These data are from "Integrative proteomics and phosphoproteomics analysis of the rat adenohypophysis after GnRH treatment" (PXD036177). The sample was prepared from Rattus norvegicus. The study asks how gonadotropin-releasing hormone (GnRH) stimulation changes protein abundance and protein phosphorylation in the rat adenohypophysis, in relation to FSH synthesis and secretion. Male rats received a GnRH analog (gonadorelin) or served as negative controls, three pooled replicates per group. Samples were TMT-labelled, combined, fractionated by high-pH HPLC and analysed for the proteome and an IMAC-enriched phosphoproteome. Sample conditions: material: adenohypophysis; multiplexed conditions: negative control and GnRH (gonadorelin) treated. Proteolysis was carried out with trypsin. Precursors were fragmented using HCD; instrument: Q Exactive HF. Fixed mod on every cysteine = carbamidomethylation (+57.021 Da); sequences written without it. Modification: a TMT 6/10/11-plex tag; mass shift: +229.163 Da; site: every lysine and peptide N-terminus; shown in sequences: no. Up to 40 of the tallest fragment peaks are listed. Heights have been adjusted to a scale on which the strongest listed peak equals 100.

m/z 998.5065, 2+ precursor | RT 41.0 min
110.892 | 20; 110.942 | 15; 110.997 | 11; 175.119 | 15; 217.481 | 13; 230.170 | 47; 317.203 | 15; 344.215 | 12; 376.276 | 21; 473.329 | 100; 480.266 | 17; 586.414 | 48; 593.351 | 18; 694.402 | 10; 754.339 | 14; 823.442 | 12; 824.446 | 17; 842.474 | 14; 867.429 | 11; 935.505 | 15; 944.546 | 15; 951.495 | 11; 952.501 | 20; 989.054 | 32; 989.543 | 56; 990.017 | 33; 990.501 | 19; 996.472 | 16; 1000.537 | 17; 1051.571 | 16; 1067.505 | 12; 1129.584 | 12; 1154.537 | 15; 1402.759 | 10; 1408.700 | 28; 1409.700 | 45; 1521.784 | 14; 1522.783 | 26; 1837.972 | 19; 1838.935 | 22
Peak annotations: y1 +R (175.119) | y7 (842.474) | y9 +AS (1000.537) | y10 +E (1129.584) | b1 +N (344.215) | b4 +CSY (754.339) | b5 +L (867.429) | b6 +E (996.472) | b7 +A (1067.505) | b8 +S (1154.537) | tag ion (230.170)
Candidate peptides:
#1 NCSYLEASPSLEQLR 99%
Modified residues: only the fixed ones
Formula: C82[13C]4H139N22[15N]O29S
Monoisotopic mass: 1994.9934 Da
Bonds covered: 7 of 14
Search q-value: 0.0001
Observed mass: 1994.998 Da
Residues the ladder does not order: C2-Y4, P9-L14
Another precursor seems to contribute: SYLTEQVNQDLPK (2+), giving y1 (376.276) | y2 (473.329) | b2 (480.266) | y3 (586.414) | b3 (593.351) | b4 (694.402) | b5 (823.442) | b6 (951.495)